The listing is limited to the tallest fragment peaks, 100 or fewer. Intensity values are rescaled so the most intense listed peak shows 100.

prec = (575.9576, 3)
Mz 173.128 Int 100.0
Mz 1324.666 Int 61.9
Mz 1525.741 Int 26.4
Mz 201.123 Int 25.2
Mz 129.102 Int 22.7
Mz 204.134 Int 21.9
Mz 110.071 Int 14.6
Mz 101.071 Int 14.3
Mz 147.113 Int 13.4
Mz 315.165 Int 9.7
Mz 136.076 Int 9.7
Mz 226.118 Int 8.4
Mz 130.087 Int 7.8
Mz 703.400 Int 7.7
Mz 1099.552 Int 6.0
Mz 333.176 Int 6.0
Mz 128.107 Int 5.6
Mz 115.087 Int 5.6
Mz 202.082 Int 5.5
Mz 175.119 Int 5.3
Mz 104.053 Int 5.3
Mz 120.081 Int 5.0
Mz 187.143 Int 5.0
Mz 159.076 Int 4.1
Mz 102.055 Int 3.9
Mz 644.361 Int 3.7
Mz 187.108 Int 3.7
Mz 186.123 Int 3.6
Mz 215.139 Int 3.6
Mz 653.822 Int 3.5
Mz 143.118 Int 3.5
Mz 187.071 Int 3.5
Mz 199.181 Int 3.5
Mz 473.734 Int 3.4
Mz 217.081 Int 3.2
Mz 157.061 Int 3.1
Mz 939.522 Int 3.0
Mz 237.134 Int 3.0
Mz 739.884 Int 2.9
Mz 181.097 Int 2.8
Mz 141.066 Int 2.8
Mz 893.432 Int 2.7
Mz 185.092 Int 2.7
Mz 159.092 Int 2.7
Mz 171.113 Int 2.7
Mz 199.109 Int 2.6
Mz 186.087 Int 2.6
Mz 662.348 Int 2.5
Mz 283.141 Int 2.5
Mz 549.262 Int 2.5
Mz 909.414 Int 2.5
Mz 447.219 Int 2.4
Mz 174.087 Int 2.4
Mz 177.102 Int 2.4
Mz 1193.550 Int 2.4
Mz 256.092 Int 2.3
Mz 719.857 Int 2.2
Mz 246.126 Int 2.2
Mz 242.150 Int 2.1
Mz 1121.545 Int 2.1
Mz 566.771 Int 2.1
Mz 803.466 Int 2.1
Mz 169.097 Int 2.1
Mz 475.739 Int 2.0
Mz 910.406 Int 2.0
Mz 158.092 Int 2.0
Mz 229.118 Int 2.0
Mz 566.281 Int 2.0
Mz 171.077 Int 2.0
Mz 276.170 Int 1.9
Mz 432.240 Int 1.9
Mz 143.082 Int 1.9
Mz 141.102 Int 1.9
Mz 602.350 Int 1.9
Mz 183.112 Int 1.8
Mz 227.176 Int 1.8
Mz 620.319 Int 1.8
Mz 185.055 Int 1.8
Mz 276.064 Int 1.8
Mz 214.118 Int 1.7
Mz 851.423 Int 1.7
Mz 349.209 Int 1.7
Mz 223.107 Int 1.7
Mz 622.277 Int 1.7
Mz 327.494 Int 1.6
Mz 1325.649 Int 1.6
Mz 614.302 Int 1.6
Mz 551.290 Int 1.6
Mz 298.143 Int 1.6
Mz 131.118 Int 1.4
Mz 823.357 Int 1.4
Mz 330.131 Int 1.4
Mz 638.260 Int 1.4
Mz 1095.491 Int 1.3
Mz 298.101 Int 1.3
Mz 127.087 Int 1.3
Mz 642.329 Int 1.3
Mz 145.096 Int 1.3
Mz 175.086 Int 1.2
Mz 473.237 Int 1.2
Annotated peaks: 147.113 = y(1), 204.134 = y(2), 333.176 = y(3), 432.240 = y(4), 602.350 = y(6), 703.400 = y(7), 939.522 = y(9), 1099.552 = y(10), 1324.666 = y(12), 719.857 = y(13)++, 1525.741 = y(14), 201.123 = b(2), 129.102 = y(1)-H2O, 130.087 = y(1)-NH3, 186.123 = y(2)-H2O, 187.108 = y(2)-NH3, 315.165 = y(3)-H2O, 183.112 = b(2)-H2O, 173.128 = a(2), 141.066 = int. TG-H2O, 143.118 = int. GL-CO, 159.076 = int. TG, 171.113 = int. GL, 174.087 = int. SN-CO, 187.071 = int. EG, 202.082 = int. SN, 226.118 = int. PQ, 229.118 = int. VE, 237.134 = int. HV, 622.277 = int. PQC[Carbamidomethyl]HV, 101.071 = immonium Q, 102.055 = immonium E, 110.071 = immonium H
Top hit: TVSNPQC[Carbamidomethyl]HVTGLVEGK
ID confidence: 99%
Mods: carbamidomethylation on C7
Molecular formula: C72H120N22O25S
Theoretical neutral mass: 1724.8516 Da
Residues whose order the peaks leave open: T1-V2, P5-Q6, H8-V9, G11-L12

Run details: Material from Danio rerio was analysed. The sample: material: larval heads. Peptides were produced with trypsin as the protease. The spectra were recorded on Q Exactive. Charge deconvolution was applied to those fragments whose charge was readable.